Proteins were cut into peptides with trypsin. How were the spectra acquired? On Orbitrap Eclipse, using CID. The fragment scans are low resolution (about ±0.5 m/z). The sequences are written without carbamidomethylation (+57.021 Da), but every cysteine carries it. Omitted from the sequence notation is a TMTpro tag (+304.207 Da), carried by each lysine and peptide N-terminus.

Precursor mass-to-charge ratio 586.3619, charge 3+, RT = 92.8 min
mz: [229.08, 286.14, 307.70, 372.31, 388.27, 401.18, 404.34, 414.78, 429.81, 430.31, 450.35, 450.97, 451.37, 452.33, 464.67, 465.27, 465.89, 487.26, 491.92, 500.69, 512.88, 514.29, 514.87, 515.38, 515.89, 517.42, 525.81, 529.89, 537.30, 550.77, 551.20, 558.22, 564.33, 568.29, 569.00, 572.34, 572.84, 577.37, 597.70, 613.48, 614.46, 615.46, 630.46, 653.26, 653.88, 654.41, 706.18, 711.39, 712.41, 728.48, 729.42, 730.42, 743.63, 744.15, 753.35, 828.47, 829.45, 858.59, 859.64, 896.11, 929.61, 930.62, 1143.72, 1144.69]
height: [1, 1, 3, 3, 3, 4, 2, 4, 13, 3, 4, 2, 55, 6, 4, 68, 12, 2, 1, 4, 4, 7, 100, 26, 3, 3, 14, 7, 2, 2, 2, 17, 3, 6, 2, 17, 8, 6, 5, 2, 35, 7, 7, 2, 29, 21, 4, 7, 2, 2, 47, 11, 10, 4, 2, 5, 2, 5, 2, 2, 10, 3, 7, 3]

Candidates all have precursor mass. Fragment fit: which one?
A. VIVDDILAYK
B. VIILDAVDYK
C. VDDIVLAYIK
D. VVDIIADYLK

Answer: B

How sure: firm, 99%
Interpreted peaks:
mz,ion
451.37,y1+
614.46,y2+
307.70,y2++
729.42,y3+
828.47,y4+
414.78,y4++
450.35,y5++
564.33,y7++
404.34,b1+
517.42,b2+
630.46,b3+
743.63,b4+
858.59,b5+
429.81,b5++
929.61,b6+
465.27,b6++
514.87,b7++
1143.72,b8+
572.34,b8++
653.88,b9++
711.39,y3-H2O+
452.33,y1+ M+1
615.46,y2+ M+1
712.41,y3-H2O+ M+1
730.42,y3+ M+1
829.45,y4+ M+1
859.64,b5+ M+1
930.62,b6+ M+1
1144.69,b8+ M+1